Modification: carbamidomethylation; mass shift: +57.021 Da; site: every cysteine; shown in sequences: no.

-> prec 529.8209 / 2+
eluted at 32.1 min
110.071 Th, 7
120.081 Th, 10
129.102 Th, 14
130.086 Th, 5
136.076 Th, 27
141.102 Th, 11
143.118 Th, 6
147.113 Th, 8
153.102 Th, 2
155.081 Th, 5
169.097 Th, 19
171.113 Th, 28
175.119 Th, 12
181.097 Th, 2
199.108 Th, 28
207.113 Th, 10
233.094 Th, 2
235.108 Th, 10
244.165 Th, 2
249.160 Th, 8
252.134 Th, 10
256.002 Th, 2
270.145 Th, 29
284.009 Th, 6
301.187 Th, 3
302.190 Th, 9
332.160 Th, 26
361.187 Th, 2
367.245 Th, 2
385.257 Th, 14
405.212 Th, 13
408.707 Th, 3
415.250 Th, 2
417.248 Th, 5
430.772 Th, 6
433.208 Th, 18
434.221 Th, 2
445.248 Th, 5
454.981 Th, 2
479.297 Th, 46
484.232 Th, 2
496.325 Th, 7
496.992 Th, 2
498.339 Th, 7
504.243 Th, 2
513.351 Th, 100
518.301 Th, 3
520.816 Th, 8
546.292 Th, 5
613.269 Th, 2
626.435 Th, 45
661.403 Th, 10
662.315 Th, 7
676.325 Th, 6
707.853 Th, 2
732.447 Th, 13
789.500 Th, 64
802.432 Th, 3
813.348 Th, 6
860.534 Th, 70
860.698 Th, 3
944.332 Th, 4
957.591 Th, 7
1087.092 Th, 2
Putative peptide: TPAYIPIRK (very high)
PTMs: none
Calculated monoisotopic mass: 1057.6284 Da
Error: -1.1 ppm
Explained intensity: 78%
Backbone bonds with an ion: 6 of 8
Species: Homo sapiens
Measured neutral mass: 1057.627 Da
Assigned peaks:
* 129.102 = y1-H2O
* 130.086 = y1-NH3
* 136.076 = imm Y
* 141.102 = int(PA-CO)
* 147.113 = y1
* 169.097 = int(PA)
* 171.113 = a2
* 181.097 = b2-H2O
* 199.108 = b2
* 207.113 = int(AY-CO)
* 235.108 = int(AY)
* 252.134 = b3-H2O
* 270.145 = b3
* 332.160 = int(PAY)
* 367.245 = int(PIR)
* 405.212 = a4
* 430.772 = y7++
* 433.208 = b4
* 445.248 = int(PAYI)
* 479.297 = y8++
* 496.325 = y4-NH3
* 513.351 = y4
* 520.816 = prec-H2O++
* 546.292 = b5
* 626.435 = y5
* 789.500 = y6
* 860.534 = y7
* 957.591 = y8

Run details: The sample comes from Homo sapiens. The enzyme used for digestion was trypsin. Fragmentation method: HCD.